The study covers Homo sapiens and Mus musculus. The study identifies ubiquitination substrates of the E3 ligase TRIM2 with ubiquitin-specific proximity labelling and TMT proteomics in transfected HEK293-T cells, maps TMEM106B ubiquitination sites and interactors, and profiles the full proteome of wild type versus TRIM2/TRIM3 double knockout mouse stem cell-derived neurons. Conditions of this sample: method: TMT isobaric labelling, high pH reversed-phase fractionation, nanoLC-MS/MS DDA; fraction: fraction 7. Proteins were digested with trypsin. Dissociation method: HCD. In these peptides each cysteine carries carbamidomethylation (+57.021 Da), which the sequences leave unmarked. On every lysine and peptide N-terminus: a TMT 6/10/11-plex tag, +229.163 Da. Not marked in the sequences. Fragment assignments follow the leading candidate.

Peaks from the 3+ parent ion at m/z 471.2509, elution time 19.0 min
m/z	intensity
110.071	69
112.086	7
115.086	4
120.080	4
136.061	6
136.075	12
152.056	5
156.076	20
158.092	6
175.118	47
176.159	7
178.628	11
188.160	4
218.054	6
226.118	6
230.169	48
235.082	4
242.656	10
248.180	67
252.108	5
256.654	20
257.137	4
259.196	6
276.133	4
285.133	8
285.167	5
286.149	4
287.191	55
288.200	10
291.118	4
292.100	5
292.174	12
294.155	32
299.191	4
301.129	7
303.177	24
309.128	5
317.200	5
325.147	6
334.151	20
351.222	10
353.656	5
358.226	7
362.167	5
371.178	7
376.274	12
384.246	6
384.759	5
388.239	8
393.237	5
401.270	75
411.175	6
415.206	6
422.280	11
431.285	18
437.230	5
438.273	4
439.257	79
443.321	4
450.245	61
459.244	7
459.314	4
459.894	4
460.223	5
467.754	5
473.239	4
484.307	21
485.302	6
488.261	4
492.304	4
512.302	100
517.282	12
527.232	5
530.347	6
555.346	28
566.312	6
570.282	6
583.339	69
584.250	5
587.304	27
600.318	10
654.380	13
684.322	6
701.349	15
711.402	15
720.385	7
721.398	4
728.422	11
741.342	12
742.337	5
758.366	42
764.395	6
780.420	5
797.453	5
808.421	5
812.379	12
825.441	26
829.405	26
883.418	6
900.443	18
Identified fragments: [(175.118, "y1 +R"), (303.177, "y2 +Q"), (450.245, "y3 +F"), (587.304, "y4 +H"), (294.155, "y4++"), (701.349, "y5 +N"), (758.366, "y6 +G"), (829.405, "y7 +A"), (415.206, "y7++"), (900.443, "y8 +A"), (287.191, "b1 +G"), (384.246, "b2 +P"), (512.302, "b3 +Q"), (583.339, "b4 +A"), (654.380, "b5 +A"), (711.402, "b6 +G"), (825.441, "b7 +N"), (158.092, "y1-NH3"), (285.167, "y2-H2O"), (286.149, "y2-NH3"), (570.282, "y4-NH3"), (684.322, "y5-NH3"), (741.342, "y6-NH3"), (371.178, "y6-NH3++"), (812.379, "y7-NH3"), (883.418, "y8-NH3"), (566.312, "b4-NH3"), (808.421, "b7-NH3"), (473.239, "b8-NH3++"), (259.196, "a1"), (484.307, "a3"), (555.346, "a4"), (226.118, "internal PQ"), (252.108, "internal NH"), (257.137, "internal HF-CO"), (276.133, "internal FQ"), (285.133, "internal HF"), (309.128, "internal GNH"), (527.232, "internal NHFQ"), (110.071, "immonium H"), (112.086, "immonium R-NH3"), (120.080, "immonium F"), (230.169, "whole tag")]
Matches: {"GPQAAGNHFQR": "99%"}
PTMs: only the fixed ones
Elemental formula: C58[13C]4H95N20[15N]O17
Precursor mass error: -0.8 ppm
Explained intensity: 59%
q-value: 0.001
Taxon: Mus musculus
Specificity: one end was not made by the enzyme
Residues whose order the peaks leave open: none